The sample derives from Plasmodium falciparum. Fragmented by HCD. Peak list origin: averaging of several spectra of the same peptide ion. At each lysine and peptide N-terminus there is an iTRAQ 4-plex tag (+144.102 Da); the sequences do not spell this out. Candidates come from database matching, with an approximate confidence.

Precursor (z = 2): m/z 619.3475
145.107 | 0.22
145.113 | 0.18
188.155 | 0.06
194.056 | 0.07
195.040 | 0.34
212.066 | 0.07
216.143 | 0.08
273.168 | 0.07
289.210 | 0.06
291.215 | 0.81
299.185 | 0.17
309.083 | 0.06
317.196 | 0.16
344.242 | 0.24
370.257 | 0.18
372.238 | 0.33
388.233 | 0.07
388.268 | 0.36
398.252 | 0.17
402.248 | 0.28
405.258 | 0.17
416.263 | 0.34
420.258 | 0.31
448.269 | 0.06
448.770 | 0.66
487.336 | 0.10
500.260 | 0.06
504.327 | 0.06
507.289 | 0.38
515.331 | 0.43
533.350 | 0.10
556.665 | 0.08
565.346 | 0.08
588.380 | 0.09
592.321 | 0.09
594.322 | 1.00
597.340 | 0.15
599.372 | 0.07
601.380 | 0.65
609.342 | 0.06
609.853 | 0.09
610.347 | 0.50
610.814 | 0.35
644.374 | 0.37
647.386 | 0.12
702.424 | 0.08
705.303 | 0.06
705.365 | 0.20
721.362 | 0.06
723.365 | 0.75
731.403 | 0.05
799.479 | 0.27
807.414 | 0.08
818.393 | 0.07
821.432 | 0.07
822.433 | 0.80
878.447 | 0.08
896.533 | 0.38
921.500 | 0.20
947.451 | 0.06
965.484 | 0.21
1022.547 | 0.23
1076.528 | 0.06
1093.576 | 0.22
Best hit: ATVVESSEK 0.99
Modifications: only the fixed ones; Calculated mass: 1236.6805 Da; Share of listed intensity explained: 53%; Bonds covered: 8 of 8
Annotation: tag ion = 145.107; y1 = 291.215; b2-H2O = 299.185; b2 = 317.196; a3 = 388.268; b3-H2O = 398.252; y2-H2O = 402.248; b3 = 416.263; y2 = 420.258; a4 = 487.336; y3 = 507.289; b4 = 515.331; y4 = 594.322; parent-H2O^2 = 610.347; b5 = 644.374; y5 = 723.365; b6 = 731.403; y6 = 822.433; y7 = 921.500; y8 = 1022.547